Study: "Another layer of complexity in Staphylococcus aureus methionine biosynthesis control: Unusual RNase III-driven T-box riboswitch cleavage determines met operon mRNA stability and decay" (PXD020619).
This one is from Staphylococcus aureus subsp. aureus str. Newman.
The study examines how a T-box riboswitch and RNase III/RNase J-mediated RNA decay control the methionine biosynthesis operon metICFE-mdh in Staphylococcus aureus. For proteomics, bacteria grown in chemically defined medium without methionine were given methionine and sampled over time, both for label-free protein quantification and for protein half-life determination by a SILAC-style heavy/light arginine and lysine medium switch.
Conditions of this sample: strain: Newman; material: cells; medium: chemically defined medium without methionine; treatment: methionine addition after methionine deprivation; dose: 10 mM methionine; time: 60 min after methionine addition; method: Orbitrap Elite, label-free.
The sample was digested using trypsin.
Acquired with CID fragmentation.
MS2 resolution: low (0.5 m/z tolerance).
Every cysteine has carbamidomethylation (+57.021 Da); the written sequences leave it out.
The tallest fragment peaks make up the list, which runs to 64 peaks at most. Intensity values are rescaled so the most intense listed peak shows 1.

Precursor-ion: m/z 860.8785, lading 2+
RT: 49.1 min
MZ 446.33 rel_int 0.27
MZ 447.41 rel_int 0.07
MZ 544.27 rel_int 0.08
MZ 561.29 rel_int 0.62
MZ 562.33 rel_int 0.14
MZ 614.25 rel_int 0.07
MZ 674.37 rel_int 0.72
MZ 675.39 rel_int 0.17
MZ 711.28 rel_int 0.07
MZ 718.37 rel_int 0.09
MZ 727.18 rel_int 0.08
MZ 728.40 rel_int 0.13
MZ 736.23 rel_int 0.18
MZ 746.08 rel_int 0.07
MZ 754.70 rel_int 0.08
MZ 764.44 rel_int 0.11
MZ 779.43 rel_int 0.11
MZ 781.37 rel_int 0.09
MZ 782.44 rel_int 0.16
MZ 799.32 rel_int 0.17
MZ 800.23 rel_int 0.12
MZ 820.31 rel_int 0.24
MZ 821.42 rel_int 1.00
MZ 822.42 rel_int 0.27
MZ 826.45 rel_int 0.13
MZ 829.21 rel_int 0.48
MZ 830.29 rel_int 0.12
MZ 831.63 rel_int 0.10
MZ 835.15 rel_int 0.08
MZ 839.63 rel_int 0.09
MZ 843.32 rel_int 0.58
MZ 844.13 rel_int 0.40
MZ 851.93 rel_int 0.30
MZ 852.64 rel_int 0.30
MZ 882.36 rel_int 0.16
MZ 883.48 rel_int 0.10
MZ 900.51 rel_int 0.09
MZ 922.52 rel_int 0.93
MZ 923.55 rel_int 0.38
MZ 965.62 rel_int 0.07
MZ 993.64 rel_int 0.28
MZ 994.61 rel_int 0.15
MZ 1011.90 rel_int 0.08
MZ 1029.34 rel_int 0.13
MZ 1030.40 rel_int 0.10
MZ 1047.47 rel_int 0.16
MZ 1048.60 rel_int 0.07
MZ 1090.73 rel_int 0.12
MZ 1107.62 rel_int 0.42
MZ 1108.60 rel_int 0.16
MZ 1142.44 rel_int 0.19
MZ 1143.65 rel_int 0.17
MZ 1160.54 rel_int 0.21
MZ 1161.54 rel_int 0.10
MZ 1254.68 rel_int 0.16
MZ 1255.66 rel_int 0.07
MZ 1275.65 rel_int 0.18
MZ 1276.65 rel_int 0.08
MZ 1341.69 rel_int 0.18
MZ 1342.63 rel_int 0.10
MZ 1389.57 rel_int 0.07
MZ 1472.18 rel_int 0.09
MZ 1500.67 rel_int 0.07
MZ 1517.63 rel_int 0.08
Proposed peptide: YSESM[Oxidation]NATFLDNQGK
Probability: 99%
Other contenders: none
PTMs: oxidation on M5 | Elemental formula: C72H109N19O28S | Monoisotopic mass: 1719.7410 Da | Error: +0.8 ppm | Share of listed intensity explained: 68% | Bonds covered: 12 of 14 | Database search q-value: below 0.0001 | From protein: Proline--tRNA ligase (proS, A6QGG3) | Protein positions: 417-431 | Precursor neutral mass: 1719.742 Da
Labelled peaks:
m/z 446.33: y4
m/z 447.41: y4 M+1
m/z 544.27: y5-17
m/z 561.29: y5
m/z 562.33: y5 M+1
m/z 614.25: b5
m/z 674.37: y6
m/z 675.39: y6 M+1
m/z 711.28: b6-17
m/z 728.40: b6
m/z 779.43: y14(2+)
m/z 781.37: b7-18
m/z 799.32: b7
m/z 821.42: y7
m/z 822.42: y7 M+1
m/z 851.93: prec-18(2+)
m/z 882.36: b8-18
m/z 883.48: b8-18 M+1
m/z 900.51: b8
m/z 922.52: y8
m/z 923.55: y8 M+1
m/z 993.64: y9
m/z 994.61: y9 M+1
m/z 1047.47: b9
m/z 1048.60: b9 M+1
m/z 1107.62: y10
m/z 1108.60: y10 M+1
m/z 1142.44: b10-18
m/z 1160.54: b10
m/z 1161.54: b10 M+1
m/z 1254.68: y11
m/z 1255.66: y11 M+1
m/z 1275.65: b11
m/z 1276.65: b11 M+1
m/z 1341.69: y12
m/z 1342.63: y12 M+1
m/z 1389.57: b12
m/z 1500.67: b13-17
m/z 1517.63: b13